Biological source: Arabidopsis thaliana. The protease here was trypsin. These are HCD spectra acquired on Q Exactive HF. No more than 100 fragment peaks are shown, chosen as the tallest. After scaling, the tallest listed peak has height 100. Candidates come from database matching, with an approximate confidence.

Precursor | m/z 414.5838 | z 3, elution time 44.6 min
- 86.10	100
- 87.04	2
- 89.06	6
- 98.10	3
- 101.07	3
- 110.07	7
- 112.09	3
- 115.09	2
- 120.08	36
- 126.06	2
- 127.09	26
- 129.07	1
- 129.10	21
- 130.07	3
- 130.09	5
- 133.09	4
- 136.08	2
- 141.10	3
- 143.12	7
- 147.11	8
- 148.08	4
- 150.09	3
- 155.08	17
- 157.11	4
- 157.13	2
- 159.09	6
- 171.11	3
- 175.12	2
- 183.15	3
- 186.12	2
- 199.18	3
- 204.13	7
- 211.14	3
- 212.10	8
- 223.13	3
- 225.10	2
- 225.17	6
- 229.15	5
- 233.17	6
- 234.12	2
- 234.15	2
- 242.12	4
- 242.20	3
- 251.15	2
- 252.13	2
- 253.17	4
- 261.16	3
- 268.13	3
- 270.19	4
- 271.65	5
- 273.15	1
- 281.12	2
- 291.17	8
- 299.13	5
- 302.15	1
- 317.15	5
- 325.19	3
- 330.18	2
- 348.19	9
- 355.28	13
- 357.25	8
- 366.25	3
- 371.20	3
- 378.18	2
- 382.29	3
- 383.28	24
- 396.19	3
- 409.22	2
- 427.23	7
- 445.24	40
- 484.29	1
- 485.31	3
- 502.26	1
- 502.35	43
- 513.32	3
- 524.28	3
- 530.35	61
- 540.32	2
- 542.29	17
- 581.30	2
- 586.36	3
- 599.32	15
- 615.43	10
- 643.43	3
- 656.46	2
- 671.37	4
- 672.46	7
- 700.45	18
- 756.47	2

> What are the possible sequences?
RLIFIGPPGSGK
P(correct): 0.99
Close rivals: none close

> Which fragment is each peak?
147.11 → y1 +K
204.13 → y2 +G
291.17 → y3 +S
348.19 → y4 +G
445.24 → y5 +P
223.13 → y5++
542.29 → y6 +P
271.65 → y6++
599.32 → y7 +G
270.19 → b2 +RL
383.28 → b3 +I
530.35 → b4 +F
643.43 → b5 +I
700.45 → b6 +G
129.10 → y1-H2O
130.09 → y1-NH3
186.12 → y2-H2O
273.15 → y3-H2O
330.18 → y4-H2O
427.23 → y5-H2O
524.28 → y6-H2O
581.30 → y7-H2O
253.17 → b2-NH3
127.09 → b2-NH3++
366.25 → b3-NH3
513.32 → b4-NH3
242.20 → a2
355.28 → a3
502.35 → a4
615.43 → a5
672.46 → a6
143.12 → internal-IG-CO
155.08 → internal-GP
171.11 → internal-IG
233.17 → internal-IF-CO
242.12 → internal-PGS
252.13 → internal-GPP
261.16 → internal-IF
299.13 → internal-PGSG
396.19 → internal-PPGSG
86.10 → imm(L/I)
112.09 → imm(R-NH3)
120.08 → imm(F)

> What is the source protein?
Adenylate kinase 4 (ADK1, O82514), residues 35 to 46 (shared; other genes: 2).

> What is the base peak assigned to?
m/z 86.10 is due to imm(L/I), that is, the immonium ion of leucine or isoleucine.

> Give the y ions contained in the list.
y1, y2, y3, y4, y5, y6 and y7.